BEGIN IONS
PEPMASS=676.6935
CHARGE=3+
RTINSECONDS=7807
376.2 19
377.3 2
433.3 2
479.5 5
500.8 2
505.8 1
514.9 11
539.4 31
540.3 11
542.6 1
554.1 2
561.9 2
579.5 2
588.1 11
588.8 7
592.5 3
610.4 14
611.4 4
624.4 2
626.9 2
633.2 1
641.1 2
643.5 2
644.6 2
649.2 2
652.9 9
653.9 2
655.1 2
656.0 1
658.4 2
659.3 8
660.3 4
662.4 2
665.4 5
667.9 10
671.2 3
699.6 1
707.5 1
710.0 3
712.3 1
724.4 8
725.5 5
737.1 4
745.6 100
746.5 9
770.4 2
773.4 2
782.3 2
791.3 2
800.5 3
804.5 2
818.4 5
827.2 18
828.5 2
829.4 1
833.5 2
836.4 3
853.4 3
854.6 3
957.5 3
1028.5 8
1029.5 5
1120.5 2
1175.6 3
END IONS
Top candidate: [+229.1629]-LQDLEEAFENAYK[+229.1629] [99%]
Modifications: a TMT 6/10/11-plex tag on the N-terminus and a TMT 6/10/11-plex tag on K13
Chemical formula: C86[13C]8H144N18[15N]2O29
Theoretical neutral mass: 2027.0617 Da
Intensity explained: 69%
Bond coverage: 8 of 12
Source protein: M-phase phosphoprotein 9 (MPHOSPH9, Q99550)
Taxon: Homo sapiens
Neutral mass: 2027.059 Da
Order not fixed by the main ion series: L1-L4
Assignments:
  376.2 y1
  377.3 y1 M+1
  514.9 b7++
  539.4 y2
  540.3 y2 M+1
  588.1 b8++
  610.4 y3
  611.4 y3 M+1
  652.9 b9++
  665.4 y9++
  710.0 b10++
  724.4 y4
  725.5 y4 M+1
  745.6 b11++
  827.2 b12++
  853.4 y5
  957.5 b6
  1028.5 b7
  1029.5 b7 M+1
  1175.6 b8

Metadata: The biological source of the sample is Homo sapiens. Sample conditions: fraction: 5. Cleavage enzyme: trypsin. Instrument: Orbitrap Fusion Lumos; fragmentation: CID. MS2 resolution: low (0.5 m/z tolerance).